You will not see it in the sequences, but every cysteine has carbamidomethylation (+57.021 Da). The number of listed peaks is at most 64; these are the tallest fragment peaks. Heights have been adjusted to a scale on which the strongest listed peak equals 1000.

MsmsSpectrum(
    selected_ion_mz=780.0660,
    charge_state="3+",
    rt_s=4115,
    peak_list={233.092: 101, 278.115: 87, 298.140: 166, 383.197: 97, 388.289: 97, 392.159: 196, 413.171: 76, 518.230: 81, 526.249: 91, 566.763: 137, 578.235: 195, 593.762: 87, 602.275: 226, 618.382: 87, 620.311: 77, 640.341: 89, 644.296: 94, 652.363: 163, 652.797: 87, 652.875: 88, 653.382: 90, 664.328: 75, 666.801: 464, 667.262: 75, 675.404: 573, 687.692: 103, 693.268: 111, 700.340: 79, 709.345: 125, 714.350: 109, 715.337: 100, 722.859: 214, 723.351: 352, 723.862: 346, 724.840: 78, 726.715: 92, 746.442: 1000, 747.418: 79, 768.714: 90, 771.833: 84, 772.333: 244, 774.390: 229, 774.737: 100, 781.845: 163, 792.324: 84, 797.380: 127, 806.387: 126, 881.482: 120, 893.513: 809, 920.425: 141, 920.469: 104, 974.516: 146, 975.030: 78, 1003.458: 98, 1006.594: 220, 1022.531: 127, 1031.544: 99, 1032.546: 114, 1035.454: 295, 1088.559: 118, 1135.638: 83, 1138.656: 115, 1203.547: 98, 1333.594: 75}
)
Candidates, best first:
1) YNNWDKVDPAELFAGETLKK - 0.99
PTMs: none
Chemical formula: C107H160N26O33
Monoisotopic mass: 2337.1641 Da
Precursor error: +5.2 ppm
Backbone bonds with an ion: 14 of 19
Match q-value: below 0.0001
Measured neutral mass: 2337.176 Da
Explained peaks: 746.44 -> y7, 893.51 -> y8, 675.40 -> y6, 666.80 -> b11++, 1035.45 -> b8, 774.39 -> precursor-NH3+++, 602.28 -> b10++, 1006.59 -> y9, 392.16 -> b3, 578.24 -> b4, 298.14 -> internal-PAE, 652.36 -> y12++, 920.43 -> b7, 566.76 -> b9++, 1022.53 -> y18-NH3++, 693.27 -> b5, 687.69 -> y18+++, 1203.55 -> b10, 388.29 -> y3, 618.38 -> y5, 278.12 -> b2, 593.76 -> b10-NH3++, 1135.64 -> y10, 518.23 -> b8++

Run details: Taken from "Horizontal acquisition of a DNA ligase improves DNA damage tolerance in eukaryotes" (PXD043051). The specimen is from Adineta vaga. Sample conditions: material: whole animal soluble protein extract. Proteolysis was carried out with trypsin. Which instrument? timsTOF Pro.